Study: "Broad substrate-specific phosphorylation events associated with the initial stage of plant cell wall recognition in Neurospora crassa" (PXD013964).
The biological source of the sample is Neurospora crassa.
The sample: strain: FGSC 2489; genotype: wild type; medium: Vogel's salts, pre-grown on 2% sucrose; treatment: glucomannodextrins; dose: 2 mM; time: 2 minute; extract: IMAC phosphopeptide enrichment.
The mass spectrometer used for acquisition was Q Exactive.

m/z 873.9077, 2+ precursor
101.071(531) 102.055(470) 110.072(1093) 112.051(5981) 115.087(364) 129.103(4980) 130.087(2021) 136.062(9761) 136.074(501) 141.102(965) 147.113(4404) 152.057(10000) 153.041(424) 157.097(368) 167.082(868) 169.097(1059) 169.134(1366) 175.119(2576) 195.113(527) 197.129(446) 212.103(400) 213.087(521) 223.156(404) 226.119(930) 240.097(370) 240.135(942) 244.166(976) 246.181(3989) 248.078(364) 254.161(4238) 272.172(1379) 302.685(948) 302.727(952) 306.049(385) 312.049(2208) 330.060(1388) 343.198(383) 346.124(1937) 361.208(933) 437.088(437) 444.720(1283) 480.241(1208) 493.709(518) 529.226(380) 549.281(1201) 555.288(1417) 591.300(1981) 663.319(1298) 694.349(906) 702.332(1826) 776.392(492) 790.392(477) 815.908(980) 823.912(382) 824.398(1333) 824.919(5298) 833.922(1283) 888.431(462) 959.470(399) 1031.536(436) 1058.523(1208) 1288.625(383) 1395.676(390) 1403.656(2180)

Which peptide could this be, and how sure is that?
PRPES[Phospho]NPQAVTEDVK
Conf.: 0.99
Not ruled out: -

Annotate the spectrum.
y1 +K 147.113, y2 +V 246.181, y3 +D 361.208, y5 +TE 591.300, b2 +PR 254.161, b8^2+ 493.709, b9^2+ +A 529.226, y1-H2O 129.103, y1-NH3 130.087, y3-H2O 343.198, y13-H3PO4 1395.676, y14-H3PO4^2+ 776.392, b5-H3PO4 549.281, b6-H3PO4 663.319, b8-H3PO4 888.431, b8-H3PO4^2+ 444.720, b9-H3PO4 959.470, b12-H3PO4 1288.625, b13-H3PO4 1403.656, b13-H3PO4^2+ 702.332, precursor-H3PO4^2+ 824.919, internal TED 346.124, immonium Q 101.071, immonium E 102.055

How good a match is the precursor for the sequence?
Calculated m/z 873.9065 implies an error of +1.3 ppm.

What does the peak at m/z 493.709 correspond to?
Peak m/z 493.709 -> b8^2+: the first 8 residues (PRPESNPQ), charge 2+.

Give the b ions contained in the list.
b2, b8 and b9.

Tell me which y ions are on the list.
y1, y2, y3 and y5.